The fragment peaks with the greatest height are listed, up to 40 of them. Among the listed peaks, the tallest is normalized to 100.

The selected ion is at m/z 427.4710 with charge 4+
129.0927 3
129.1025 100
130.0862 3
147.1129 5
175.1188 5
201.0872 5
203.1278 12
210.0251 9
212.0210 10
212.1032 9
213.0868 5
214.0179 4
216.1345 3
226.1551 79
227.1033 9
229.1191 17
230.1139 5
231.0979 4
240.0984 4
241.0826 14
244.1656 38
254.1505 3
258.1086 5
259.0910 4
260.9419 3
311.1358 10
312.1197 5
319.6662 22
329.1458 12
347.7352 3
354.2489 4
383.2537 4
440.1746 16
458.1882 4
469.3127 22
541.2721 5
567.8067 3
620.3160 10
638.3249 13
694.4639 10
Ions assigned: {"147.1129": "y1 +K", "244.1656": "y2 +P", "469.3127": "y4 +PK", "694.4639": "y6 +PK", "347.7352": "y6 2+", "383.2537": "y7 2+ +A", "258.1086": "b2 +QE", "329.1458": "b3 +A", "458.1882": "b4 +E", "129.1025": "y1-H2O", "130.0862": "y1-NH3", "226.1551": "y2-H2O", "354.2489": "y3-H2O", "567.8067": "y10-H2O 2+", "240.0984": "b2-H2O", "241.0826": "b2-NH3", "311.1358": "b3-H2O", "312.1197": "b3-NH3", "440.1746": "b4-H2O", "230.1139": "a2"}
Top candidate: QEAEPEEEAPKPKPK, 0.99
Modifications: none
Theoretical neutral mass: 1705.8523 Da
Mass error: +1.5 ppm
Explained intensity: 69%
Bonds covered: 8 of 14
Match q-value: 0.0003
Protein: EF1Bgamma class glutathione S-transferase (EF1BGAMMA3, C6TNT2)
Residues: 246-260

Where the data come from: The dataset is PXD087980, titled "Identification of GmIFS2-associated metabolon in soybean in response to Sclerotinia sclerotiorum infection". The origin of the sample is Glycine max. Sample details: strain: Williams 82; material: stem; genotype: GmIFS2-YFP transgenic; treatment: Sclerotinia sclerotiorum infection; extract: anti-GFP co-immunoprecipitation. The protease used was trypsin. The peptides were measured on Q Exactive.